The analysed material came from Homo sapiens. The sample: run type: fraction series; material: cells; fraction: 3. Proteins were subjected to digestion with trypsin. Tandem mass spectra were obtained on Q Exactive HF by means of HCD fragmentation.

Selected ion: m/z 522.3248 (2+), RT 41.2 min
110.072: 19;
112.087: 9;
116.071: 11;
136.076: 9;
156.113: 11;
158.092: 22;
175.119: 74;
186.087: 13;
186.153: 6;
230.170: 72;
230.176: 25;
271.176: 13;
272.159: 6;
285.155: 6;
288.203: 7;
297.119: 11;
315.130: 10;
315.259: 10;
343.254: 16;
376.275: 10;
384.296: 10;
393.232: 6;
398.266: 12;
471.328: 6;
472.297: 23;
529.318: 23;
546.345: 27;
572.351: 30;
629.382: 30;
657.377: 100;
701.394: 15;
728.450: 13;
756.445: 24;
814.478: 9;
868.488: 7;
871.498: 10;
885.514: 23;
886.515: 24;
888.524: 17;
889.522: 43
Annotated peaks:
175.119 y1
288.203 y2
572.351 y5
701.394 y6
343.254 b1
472.297 b2
529.318 b3
657.377 b4
756.445 b5
158.092 y1-NH3
271.176 y2-NH3
315.259 a1
629.382 a4
728.450 a5
186.087 int(GQ)
285.155 int(GQV)
297.119 int(EGQ-H2O)
315.130 int(EGQ)
112.087 imm(R-NH3)
230.170 cleaved tag
Top hit: [TMT6plex]-LEGQVLR
Chance of being right: 99%
Molecular formula: C43[13C]4H83N12[15N]O13 | Precursor mass error: +1.2 ppm | Explained intensity: 64% | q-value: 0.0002 | From protein: Leucine-rich repeat flightless-interacting protein 2 (LRRFIP2, Q9Y608) | Residues: 654-660 | Species: Homo sapiens | Residues whose order the peaks leave open: none